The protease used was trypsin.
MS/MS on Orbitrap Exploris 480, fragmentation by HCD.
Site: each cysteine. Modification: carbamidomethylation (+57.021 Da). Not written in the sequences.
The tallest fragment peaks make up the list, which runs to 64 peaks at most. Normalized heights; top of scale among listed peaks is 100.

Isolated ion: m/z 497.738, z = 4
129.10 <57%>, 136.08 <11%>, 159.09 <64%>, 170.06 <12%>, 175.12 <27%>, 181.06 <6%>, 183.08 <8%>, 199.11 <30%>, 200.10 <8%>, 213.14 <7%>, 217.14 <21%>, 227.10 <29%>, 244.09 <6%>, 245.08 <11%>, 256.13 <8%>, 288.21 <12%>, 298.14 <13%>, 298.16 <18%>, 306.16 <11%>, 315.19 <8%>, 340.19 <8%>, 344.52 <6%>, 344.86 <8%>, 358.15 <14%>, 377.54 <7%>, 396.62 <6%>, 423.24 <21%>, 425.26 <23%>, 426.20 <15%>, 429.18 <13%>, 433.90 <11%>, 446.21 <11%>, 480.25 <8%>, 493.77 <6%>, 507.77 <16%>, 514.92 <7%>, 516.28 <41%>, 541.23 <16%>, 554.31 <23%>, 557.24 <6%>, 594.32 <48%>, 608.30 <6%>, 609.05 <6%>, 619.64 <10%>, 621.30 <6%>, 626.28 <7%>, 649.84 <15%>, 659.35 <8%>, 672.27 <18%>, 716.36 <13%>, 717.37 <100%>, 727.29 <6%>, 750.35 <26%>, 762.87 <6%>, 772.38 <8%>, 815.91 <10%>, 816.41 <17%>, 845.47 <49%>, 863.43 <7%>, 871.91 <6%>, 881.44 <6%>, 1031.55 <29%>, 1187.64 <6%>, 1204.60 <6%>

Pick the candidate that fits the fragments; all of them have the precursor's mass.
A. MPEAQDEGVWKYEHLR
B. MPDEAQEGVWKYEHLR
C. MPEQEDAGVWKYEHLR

A, i.e. MPEAQDEGVWKYEHLR.

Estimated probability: 99%
Peaks accounted for:
imm. Y 136.08
imm. W 159.09
y1+ 175.12
int(PE-CO) 199.11
int(AQ) 200.10
y3++ 213.14
int(PE) 227.10
int(QD) 244.09
int(DE) 245.08
y2+ 288.21
int(PEA) 298.14
int(WK) 315.19
y7+++ 344.52
y7+++ 13C 344.86
b3+ 358.15
y8+++ 377.54
y6++ 423.24
y3+ 425.26
int(PEAQ) 426.20
b4+ 429.18
y7-NH3++ 507.77
y7++ 516.28
int(PEAQD) 541.23
y4+ 554.31
b5+ 557.24
y9++ 594.32
y15+++ 619.64
y10-H2O++ 649.84
b6+ 672.27
y11++ 716.36
y5+ 717.37
y13++ 815.91
y13++ 13C 816.41
y6+ 845.47
y14-NH3++ 871.91
y7+ 1031.55
y9+ 1187.64